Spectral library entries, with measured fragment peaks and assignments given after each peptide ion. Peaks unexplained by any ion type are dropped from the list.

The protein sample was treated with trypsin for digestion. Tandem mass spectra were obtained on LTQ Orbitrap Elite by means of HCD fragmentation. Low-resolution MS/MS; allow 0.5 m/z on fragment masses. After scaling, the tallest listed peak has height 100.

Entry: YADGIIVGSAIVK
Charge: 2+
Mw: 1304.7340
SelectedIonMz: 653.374
m/e, abundance, annotation
129.2, 10, y1-H2O
147.1, 17, y1
207.1, 61, a2
235.2, 30, b2
246.2, 14, y2
350.1, 26, b3
359.2, 9, y3
379.2, 6, a4
407.2, 32, b4
492.2, 40, a5
520.2, 17, b5
521.2, 5, b5 iso1
574.4, 43, y6
575.4, 12, y6 iso1
633.4, 8, b6
644.5, 8, parent-H2O(2+)
673.4, 52, y7
674.4, 16, y7 iso1
786.5, 100, y8
787.5, 29, y8 iso1
899.7, 11, y9
900.6, 7, y9 iso1
956.7, 16, y10
957.7, 6, y10 iso1
1071.7, 31, y11
1072.8, 15, y11 iso1
1142.8, 12, y12
1143.9, 5, y12 iso1
Match confidence: near certain